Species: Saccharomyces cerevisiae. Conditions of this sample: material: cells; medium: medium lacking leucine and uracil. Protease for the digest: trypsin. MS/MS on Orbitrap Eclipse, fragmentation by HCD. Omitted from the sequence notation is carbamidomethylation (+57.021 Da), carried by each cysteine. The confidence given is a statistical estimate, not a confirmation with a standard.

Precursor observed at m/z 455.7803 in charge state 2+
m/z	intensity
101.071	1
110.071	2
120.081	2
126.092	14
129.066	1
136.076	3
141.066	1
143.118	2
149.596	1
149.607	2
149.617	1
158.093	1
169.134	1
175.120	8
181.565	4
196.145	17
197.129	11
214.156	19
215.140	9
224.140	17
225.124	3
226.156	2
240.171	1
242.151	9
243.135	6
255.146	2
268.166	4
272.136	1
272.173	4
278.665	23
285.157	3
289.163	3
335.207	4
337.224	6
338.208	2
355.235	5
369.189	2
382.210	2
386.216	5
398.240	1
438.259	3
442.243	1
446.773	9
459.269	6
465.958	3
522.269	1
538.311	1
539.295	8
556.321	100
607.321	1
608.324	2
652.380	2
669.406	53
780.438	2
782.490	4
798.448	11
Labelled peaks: y1 +R = 175.120, y2 +N = 289.163, y3 +K(+42.01) = 459.269, y4 +P = 556.321, y4++ = 278.665, y5 +L = 669.406, y5++ = 335.207, y6 +L = 782.490, b2 +QL = 242.151, b3 +L = 355.235, y1-NH3 = 158.093, y2-NH3 = 272.136, y3-NH3 = 442.243, y4-H2O = 538.311, y4-NH3 = 539.295, y5-NH3 = 652.380, b2-H2O = 224.140, b2-NH3 = 225.124, b3-H2O = 337.224, b3-NH3 = 338.208, a1 = 101.071, a2 = 214.156, p-H2O++ = 446.773, internal PK(+42.01)-CO = 240.171, internal PK(+42.01) = 268.166, internal K(+42.01)N = 285.157, internal PK(+42.01)N = 382.210, imm. K(ac)-NH3 = 126.092, imm. K(ac) = 143.118
First choice: QLLPK(+42.01)NR (almost certain)
Modified residues: acetylation on K5 | Precursor error: +7.1 ppm | Share of listed intensity explained: 76% | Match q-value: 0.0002 | From protein: Tyrosine-protein phosphatase CDC14 (CDC14, Q00684) | Protein's organism: Saccharomyces cerevisiae | Residues whose order the peaks leave open: none